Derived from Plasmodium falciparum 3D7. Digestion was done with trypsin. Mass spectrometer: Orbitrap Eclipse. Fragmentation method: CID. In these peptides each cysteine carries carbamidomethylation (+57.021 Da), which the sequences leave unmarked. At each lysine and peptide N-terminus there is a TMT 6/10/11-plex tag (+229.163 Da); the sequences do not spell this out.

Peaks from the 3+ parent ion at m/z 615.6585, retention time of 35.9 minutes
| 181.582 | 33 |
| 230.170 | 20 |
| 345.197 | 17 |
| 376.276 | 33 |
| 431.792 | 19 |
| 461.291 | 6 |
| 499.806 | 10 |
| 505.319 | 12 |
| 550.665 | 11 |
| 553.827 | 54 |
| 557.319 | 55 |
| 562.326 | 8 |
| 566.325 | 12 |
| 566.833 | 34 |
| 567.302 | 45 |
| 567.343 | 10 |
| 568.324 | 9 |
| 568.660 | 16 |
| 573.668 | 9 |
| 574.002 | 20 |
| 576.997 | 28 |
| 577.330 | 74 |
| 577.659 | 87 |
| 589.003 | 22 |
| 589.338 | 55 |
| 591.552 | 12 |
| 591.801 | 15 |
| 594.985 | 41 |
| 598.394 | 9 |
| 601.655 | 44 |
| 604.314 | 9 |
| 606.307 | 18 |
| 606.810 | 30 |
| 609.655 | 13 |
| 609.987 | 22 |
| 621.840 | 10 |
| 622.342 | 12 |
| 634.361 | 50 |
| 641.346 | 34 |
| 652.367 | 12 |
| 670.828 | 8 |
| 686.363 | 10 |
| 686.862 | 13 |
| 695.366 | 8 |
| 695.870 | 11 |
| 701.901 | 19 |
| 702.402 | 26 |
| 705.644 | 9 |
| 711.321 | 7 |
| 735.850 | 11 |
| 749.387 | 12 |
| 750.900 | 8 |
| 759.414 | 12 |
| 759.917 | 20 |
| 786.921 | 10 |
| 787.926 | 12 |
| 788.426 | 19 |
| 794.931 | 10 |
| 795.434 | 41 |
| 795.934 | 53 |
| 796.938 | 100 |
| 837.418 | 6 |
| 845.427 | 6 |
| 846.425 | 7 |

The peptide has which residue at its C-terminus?
Lysine, symbol K.

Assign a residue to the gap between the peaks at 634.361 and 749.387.
Spacing 115.026 -> aspartate (D), residue mass 115.027.

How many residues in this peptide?
Length: 9 residues.

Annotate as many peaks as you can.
{"y1 +K": 376.276, "y2 +E": 505.319, "y3 +E": 634.361, "y4 +D": 749.387, "y5^2+ +K": 553.827, "b1 +D": 345.197, "b6^2+": 606.307, "b7^2+ +E": 670.828, "y7-H3PO4^2+": 652.367, "y8-H3PO4^2+": 701.901, "b4-H3PO4": 641.346, "b5-H3PO4^2+": 499.806, "b6-H3PO4^2+": 557.319, "b7-H3PO4^2+": 621.840, "b8-H3PO4^2+": 686.363, "p-H2O^3+": 609.655, "p-NH3^3+": 609.987, "intact tag": 230.170, "b7-H3PO4^2+ isotope": 622.342, "b8-H3PO4^2+ isotope": 686.862, "y8-H3PO4^2+ isotope": 702.402}

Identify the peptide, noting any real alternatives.
* DVNT[Phospho]KDEEK - 99%

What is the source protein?
PUB domain-containing protein, putative (PF3D7_0931400, C0H579), residues 56 to 64.

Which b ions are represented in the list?
b1, b6 and b7.

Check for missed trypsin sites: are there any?
After K5; 1 in total.

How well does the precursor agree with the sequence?
Compared with the calculated m/z (615.6585), the error amounts to 0.0 ppm.